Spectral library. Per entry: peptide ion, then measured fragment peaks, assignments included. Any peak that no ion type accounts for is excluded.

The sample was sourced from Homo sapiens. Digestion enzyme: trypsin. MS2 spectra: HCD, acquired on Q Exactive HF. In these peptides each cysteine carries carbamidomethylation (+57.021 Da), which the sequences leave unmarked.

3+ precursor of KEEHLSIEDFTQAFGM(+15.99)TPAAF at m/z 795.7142
#1 166.087: I = 100 (y1)
#2 237.126: I = 43 (y2)
#3 240.136: I = 28 (b2-18)
#4 405.215: I = 48 (y4)
#5 637.323: I = 28 (b5)
#6 665.326: I = 25 (b11^2)
#7 729.356: I = 25 (b12^2)
#8 764.869: I = 40 (b13^2)
#9 765.367: I = 68 (b13^2 isotope)
#10 820.407: I = 20 (b7-17)
#11 837.452: I = 22 (b7)
#12 866.903: I = 32 (b15^2)
#13 940.448: I = 33 (b16^2)
#14 949.483: I = 29 (b8-17)
#15 966.508: I = 55 (b8)
#16 981.958: I = 30 (b17-18^2)
#17 991.457: I = 46 (y18-17^2)
#18 1081.520: I = 31 (b9)
Confidence in the match: confident